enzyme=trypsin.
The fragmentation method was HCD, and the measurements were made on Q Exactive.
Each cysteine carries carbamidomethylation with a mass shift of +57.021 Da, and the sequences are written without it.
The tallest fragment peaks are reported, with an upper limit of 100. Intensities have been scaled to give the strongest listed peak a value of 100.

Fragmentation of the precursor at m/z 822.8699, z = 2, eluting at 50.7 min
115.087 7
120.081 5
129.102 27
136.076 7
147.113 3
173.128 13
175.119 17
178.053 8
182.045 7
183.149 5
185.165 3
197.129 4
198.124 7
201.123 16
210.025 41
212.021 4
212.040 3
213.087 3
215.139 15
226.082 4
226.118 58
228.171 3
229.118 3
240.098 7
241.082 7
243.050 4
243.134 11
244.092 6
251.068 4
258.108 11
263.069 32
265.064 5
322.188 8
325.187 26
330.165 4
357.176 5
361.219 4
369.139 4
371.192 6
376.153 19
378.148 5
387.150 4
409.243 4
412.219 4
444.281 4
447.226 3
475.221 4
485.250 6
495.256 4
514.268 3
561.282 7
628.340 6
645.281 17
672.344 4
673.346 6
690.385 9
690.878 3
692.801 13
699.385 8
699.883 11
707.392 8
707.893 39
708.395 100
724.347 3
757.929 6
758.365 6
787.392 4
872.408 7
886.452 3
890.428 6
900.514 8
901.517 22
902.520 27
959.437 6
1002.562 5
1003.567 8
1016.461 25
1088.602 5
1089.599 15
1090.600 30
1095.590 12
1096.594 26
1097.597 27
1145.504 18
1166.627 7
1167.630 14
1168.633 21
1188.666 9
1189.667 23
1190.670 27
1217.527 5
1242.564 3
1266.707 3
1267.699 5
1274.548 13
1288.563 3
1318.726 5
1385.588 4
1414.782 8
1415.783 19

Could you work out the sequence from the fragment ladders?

Neutral precursor mass: 1643.725 Da, from m/z 822.8699 at charge 2+.

We read the y series from the C-terminus, starting from water plus a proton (19.018):
y1 175.119: +156.101 = R
y2 322.188: +147.069 = F
y3 485.250: +163.062 = Y
y4 645.281: +160.031 = C(+57.02)
y5 758.365: +113.084 = L/I
y6 872.408: +114.043 = N
y7 959.437: +87.029 = S
y8 1016.461: +57.024 = G
y9 1145.504: +129.043 = E
y10 1274.548: +129.044 = E
How far from the last y ion to MH+? 370.18 = a stretch of undetermined residues

Take a proton (1.007) as the start and read the b series from the N-terminus:
b2 243.134: +242.127 = maybe E + L/I, or K + N; order not shown
b3 371.192: +128.058 = Q

Result: <gap 242.127>QEEGSNLCYFR, incomplete where a mass is shown. Each L may be isoleucine.

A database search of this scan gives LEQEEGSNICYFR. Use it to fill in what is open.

LE weighs 242.127, for the gap of 242.127.
Peptide mass: 1643.725 Da (calculated).

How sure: confident, 99%
Fragment assignments: 120.081 (Imm-F); 136.076 (Imm-Y); 175.119 (y1); 215.139 (a2); 243.134 (b2); 322.188 (y2); 371.192 (b3); 485.250 (y3); 645.281 (y4); 692.801 (y11-H2O²⁺); 758.365 (y5); 872.408 (y6); 959.437 (y7); 1016.461 (y8); 1145.504 (y9); 1274.548 (y10); 1385.588 (y11-NH3)